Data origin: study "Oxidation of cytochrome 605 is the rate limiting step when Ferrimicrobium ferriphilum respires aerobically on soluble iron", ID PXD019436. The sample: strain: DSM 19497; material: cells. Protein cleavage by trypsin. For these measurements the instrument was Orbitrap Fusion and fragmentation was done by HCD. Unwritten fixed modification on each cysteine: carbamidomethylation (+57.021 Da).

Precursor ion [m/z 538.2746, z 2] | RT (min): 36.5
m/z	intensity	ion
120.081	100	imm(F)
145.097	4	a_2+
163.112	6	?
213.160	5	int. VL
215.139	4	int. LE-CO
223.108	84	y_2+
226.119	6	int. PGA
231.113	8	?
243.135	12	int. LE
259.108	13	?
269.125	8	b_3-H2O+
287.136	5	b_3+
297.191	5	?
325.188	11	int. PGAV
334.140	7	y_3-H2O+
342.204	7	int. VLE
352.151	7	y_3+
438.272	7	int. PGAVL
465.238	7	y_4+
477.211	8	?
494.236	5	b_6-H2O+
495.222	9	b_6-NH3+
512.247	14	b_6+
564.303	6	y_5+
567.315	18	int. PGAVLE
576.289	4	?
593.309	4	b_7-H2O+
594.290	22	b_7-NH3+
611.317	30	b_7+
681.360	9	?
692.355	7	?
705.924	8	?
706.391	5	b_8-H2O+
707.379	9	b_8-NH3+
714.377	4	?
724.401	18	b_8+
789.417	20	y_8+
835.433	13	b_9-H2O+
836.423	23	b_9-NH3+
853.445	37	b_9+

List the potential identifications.
- ATNPGAVLEFG, confident, 99%

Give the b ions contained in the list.
b3, b6, b7, b8 and b9.

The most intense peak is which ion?
That's imm(F) at m/z 120.081, in other words the immonium ion of phenylalanine.

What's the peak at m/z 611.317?
m/z 611.317 is labelled b_7+, which refers to the first 7 residues (ATNPGAV), charge 1+.

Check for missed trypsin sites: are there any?
No site was missed.